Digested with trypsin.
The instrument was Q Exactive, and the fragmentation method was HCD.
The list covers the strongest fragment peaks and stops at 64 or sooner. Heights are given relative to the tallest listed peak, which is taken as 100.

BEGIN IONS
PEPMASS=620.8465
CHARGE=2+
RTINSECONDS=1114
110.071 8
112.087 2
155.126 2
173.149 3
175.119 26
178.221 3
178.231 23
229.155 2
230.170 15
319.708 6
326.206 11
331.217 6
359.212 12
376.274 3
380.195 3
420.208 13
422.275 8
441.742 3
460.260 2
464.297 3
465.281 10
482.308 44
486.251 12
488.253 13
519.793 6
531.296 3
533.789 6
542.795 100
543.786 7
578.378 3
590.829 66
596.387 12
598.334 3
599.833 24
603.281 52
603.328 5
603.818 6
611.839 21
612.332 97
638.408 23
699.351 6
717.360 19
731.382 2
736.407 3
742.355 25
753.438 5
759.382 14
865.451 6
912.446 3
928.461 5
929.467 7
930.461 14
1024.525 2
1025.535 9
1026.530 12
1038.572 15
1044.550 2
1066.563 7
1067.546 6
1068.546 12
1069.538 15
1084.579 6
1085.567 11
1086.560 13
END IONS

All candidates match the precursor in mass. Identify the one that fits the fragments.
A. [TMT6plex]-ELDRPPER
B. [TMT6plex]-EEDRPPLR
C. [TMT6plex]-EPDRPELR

It is B, [TMT6plex]-EEDRPPLR.

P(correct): 0.98
Interpreted peaks: 612.332 (precursor-NH3++), 603.281 (b3+), 482.308 (y4+), 175.119 (y1+), 742.355 (b4-NH3+), 638.408 (y5+), 611.839 (precursor-H2O++), 1038.572 (a7+), 230.170 (intact tag), 759.382 (b4+), 488.253 (b2+), 420.208 (b5-NH3++), 359.212 (b1+), 465.281 (y4-NH3+), 1066.563 (b7+), 319.708 (y5++), 533.789 (b7++), 865.451 (y7-NH3+), 331.217 (a1+), 753.438 (y6+), 464.297 (y4-H2O+), 380.195 (b4++), 441.742 (y7++), 736.407 (y6-NH3+), 731.382 (a4+), 460.260 (a2+), 112.087 (imm(R-NH3))